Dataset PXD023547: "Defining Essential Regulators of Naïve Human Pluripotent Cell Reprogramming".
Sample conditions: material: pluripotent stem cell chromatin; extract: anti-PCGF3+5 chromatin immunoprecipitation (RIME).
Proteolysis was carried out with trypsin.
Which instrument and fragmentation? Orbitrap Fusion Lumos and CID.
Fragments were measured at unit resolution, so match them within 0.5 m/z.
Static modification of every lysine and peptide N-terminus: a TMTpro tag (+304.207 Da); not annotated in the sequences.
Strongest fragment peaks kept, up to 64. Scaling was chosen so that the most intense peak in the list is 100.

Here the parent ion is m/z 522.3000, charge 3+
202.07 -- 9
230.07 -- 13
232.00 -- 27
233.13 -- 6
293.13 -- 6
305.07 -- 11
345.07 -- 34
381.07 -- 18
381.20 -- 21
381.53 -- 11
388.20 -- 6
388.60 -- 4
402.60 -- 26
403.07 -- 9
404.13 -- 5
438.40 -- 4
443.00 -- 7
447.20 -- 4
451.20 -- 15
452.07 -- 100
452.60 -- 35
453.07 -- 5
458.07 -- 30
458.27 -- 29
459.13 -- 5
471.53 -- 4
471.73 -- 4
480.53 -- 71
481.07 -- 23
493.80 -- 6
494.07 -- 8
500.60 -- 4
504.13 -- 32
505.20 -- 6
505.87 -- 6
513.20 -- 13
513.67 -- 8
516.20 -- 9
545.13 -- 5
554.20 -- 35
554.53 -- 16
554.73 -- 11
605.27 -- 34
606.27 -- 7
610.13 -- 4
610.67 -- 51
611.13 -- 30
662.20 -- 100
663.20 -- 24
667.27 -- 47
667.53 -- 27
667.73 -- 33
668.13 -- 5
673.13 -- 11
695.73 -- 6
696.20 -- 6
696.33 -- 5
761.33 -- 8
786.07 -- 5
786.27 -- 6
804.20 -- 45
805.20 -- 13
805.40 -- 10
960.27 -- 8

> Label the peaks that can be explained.
y_2+ +GR	232.00
y_3+ +I	345.07
y_4+ +I	458.07
y_5+ +F	605.27
y_6+ +G	662.20
y_7+ +V	761.33
y_7++	381.20
b_4+	673.13
b_5+ +M	804.20
b_5++	402.60
b_6++ +V	452.07
b_7+ +G	960.27
b_7++	480.53
b_8++ +F	554.20
b_9++ +I	610.67
b_10++ +I	667.27
b_11++ +G	695.73
b_5-H2O+	786.27
b_7-H2O++	471.73
parent-H2O+++	516.20
y_5+ isotope	606.27
y_6+ isotope	663.20
b_5+ isotope	805.20

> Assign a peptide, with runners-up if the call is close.
1) VPDGMVGFIIGR	99%

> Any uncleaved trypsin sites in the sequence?
No site was missed.

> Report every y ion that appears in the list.
y2, y3, y4, y5, y6 and y7.

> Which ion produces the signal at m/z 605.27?
Ion y_5+ is the peak at m/z 605.27: the last 5 residues (FIIGR), charge 1+.

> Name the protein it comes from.
Far upstream element-binding protein 1 (FUBP1, Q96AE4), residues 107 to 118.